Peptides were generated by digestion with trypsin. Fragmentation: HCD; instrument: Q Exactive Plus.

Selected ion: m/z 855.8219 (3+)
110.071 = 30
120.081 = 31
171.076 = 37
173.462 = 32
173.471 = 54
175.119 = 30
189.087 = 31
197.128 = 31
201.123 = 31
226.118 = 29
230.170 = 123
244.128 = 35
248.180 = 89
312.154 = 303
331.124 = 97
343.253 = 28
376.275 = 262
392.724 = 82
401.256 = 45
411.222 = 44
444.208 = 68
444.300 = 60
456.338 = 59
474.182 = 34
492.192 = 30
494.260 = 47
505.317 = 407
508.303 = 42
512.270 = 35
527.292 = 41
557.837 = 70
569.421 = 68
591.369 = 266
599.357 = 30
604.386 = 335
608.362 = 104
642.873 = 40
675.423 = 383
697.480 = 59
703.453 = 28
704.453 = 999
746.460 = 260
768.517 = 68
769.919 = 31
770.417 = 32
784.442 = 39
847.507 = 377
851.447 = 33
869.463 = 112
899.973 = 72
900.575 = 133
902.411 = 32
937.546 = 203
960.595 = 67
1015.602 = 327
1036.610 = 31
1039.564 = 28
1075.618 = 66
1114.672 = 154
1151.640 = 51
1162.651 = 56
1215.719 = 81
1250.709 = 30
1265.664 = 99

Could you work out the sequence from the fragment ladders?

Precursor m/z 855.8219 at 3+ works out to 2564.444 Da neutral mass.

y series | from C-terminus | start H2O + H+ (19.018):
y1 376.275: +357.257 = K(+229.16)
y2 505.317: +129.042 = E
y3 604.386: +99.069 = V
y4 675.423: +71.037 = A
y5 746.460: +71.037 = A
y6 847.507: +101.047 = T
y7 960.595: +113.088 = L/I
y8 1075.618: +115.023 = D
y9 1162.651: +87.033 = S
Between the last y ion and the whole peptide (MH+): 1402.80 = an unresolved gap

The b ions, taken from the N-terminus, build up from a proton (1.007):
b2 444.300: +443.293 = a gap (could be L/I + T, after taking off the terminal +229.16, in either order)
b3 591.369: +147.069 = F
b4 704.453: +113.084 = L/I
b6 900.575: +196.122 = a gap (could be P + V, in either order)
b7 1015.602: +115.027 = D
b8 1114.672: +99.070 = V
b9 1215.719: +101.047 = T

Given the precursor mass, the b ion at 1215.719 and the y ion at 1162.651 break bonds that are 188.09 apart: a gap (could be S + T, in either order)

Sequence with mass gaps: [gap 443.293]FL[gap 196.122]DVT[gap 188.09]SDLTAAVEK[TMT6plex]. I and L are not distinguished.

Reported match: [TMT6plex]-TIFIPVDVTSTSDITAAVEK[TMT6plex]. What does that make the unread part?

443.293 Da is [TMT6plex]-TI, whose residues add up to 443.295.
196.122 Da is PV, whose residues add up to 196.121.
188.09 Da is ST, whose residues add up to 188.080.
Whole peptide: calculated 2564.435 Da, measured 2564.444.

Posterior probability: 0.90
Marked peaks:
mz,ion
120.081,imm F
171.076,internal-TS-H2O
189.087,internal-TS
197.128,internal-PV
201.123,internal-VT
226.118,internal-TAA-H2O
230.170,intact tag
244.128,internal-TAA
312.154,internal-PVD
376.275,y1
411.222,internal-PVDV
444.300,b2
505.317,y2
512.270,internal-PVDVT
591.369,b3
604.386,y3
675.423,y4
704.453,b4
746.460,y5
847.507,y6
900.575,b6
960.595,y7
1015.602,b7
1075.618,y8
1114.672,b8
1162.651,y9
1215.719,b9